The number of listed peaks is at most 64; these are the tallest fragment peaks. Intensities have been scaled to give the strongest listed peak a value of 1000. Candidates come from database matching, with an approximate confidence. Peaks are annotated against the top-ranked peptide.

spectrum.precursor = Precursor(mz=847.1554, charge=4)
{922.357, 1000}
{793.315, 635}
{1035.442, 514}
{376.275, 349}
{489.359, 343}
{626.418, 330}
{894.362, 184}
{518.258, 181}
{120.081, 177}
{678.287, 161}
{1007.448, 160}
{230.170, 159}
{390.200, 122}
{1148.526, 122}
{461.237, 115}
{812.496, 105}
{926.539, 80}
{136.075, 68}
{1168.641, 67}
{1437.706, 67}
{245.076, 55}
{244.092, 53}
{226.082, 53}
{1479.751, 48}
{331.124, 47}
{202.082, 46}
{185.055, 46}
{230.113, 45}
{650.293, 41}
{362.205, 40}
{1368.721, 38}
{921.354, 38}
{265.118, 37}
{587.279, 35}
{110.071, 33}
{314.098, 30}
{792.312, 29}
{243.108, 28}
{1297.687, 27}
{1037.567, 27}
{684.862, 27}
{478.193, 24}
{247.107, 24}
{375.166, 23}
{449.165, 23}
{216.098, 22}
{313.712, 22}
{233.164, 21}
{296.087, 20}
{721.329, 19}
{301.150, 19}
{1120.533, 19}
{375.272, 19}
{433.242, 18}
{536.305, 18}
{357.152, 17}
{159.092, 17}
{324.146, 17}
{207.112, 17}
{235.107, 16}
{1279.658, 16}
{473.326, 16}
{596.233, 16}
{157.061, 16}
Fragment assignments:
ion	m/z
imm(H)	110.07
imm(F)	120.08
imm(Y)	136.08
imm(W)	159.09
internal-SN	202.08
internal-FS-CO	207.11
internal-NE-CO	216.10
internal-NE-H2O	226.08
internal-TQ	230.11
cleaved tag	230.17
internal-FS	235.11
internal-NQ	243.11
internal-NE	244.09
internal-DE	245.08
internal-YT-H2O	247.11
internal-YT	265.12
internal-TQA	301.15
y3++	313.71
internal-WH	324.15
internal-SNE	331.12
internal-NQN	357.15
a1+	362.21
y1+	376.28
b1+	390.20
a2+	433.24
b2+	461.24
internal-FSNE	478.19
y2+	489.36
b3+	518.26
y3+	626.42
a4+	650.29
b4+	678.29
y9++	684.86
b5+	793.32
y4+	812.50
a6+	894.36
b6+	922.36
y5+	926.54
a7+	1007.45
b7+	1035.44
y6-NH3+	1037.57
a8+	1120.53
b8+	1148.53
y7+	1168.64
y8+	1297.69
y9+	1368.72
y10-NH3+	1479.75
Proposed sequence: [TMT6plex]-C[Carbamidomethyl]AGC[Carbamidomethyl]DELIFSNEYTQAENQNWHLK[TMT6plex]
P(correct): 0.99
Could also be: none
Calculated monoisotopic mass: 3384.5909 Da; Precursor mass error: +0.5 ppm; Intensity explained: 93%; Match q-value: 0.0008; From protein: Testin (TES, Q9UGI8); Position in protein: 301-324; Observed mass: 3384.592 Da; Residues whose order the peaks leave open: F9-Q15, N18-Q19

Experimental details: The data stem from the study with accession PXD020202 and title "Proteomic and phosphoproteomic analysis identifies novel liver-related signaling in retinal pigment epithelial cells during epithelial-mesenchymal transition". The sample derives from Homo sapiens. Recorded for this sample: strain: hiPSC-derived retinal pigment epithelium (from IMR-90 fibroblast iPSCs); material: cells. The proteins underwent trypsin digestion. The measurements were made on Q Exactive. Multiply charged fragments may be listed at their singly charged m/z, since the data were charge-deconvoluted.